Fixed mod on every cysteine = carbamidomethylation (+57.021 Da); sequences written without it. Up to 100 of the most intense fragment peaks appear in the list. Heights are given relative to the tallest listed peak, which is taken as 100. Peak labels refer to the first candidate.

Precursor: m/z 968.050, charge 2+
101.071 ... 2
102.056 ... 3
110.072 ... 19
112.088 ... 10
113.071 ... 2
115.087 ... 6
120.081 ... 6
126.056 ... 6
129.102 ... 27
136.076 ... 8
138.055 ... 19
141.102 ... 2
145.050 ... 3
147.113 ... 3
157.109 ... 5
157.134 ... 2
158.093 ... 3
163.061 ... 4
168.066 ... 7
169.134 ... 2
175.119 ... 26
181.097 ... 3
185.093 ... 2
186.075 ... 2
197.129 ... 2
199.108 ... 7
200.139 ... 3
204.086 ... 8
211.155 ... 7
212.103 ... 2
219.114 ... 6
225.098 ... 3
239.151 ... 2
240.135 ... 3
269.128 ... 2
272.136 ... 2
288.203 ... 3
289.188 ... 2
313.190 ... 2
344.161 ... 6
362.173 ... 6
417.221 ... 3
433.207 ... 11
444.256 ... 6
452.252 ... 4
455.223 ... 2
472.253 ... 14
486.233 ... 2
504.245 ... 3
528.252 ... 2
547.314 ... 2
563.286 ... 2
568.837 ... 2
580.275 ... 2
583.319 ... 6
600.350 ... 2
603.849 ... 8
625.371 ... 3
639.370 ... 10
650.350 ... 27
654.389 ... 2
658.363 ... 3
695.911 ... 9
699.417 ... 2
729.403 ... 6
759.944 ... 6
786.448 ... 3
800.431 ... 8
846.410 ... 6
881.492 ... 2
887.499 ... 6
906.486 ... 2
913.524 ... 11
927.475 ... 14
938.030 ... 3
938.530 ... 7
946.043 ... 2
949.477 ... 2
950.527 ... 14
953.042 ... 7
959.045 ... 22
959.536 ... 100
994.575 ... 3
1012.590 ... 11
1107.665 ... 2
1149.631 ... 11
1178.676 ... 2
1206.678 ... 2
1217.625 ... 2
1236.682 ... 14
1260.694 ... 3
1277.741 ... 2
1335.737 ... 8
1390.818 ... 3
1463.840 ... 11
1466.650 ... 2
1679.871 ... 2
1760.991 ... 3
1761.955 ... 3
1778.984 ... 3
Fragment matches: y1 175.119, y4 417.221, y6 658.363, y7 729.403, y8 800.431, y9 913.524, y10 1012.590, y11 1149.631, y12 1236.682, y13 1335.737, y14 1463.840, y17 1778.984, b4 472.253, b5 600.350, b6 699.417, b7 786.448, b11 1206.678, b11(2+) 603.849, b12 1277.741, b12(2+) 639.370, b13 1390.818, b13(2+) 695.911, b14(2+) 759.944, b17 1760.991, y1-H2O 157.109, y1-NH3 158.093, y2-NH3 272.136, y5-NH3 528.252, y17-NH3 1761.955, y17-NH3(2+) 881.492, b2-NH3 239.151, b4-NH3 455.223, b5-NH3 583.319, b8-NH3 906.486, b12-NH3 1260.694, a4 444.256, p-H2O(2+) 959.045, p-NH3(2+) 959.536, int. SH 225.098, int. ALQ 313.190, imm Q 101.071, imm E 102.056, imm H 110.072, imm R-NH3 112.088
Putative peptide: RVSEKVSHVLAALQAGNR, probability 99%
Explained intensity: 56%; Protein match: Talin-1 (TLN1, Q9Y490); Protein positions: 1956-1973; Species: Homo sapiens

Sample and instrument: This one is from Homo sapiens. Recorded for this sample: material: peripheral blood mononuclear cells; treatment: untreated control; extract: cytoplasmic proteins; method: LC-MS/MS, Q Exactive. Protein digestion was performed with trypsin. Tandem mass spectra were obtained by HCD.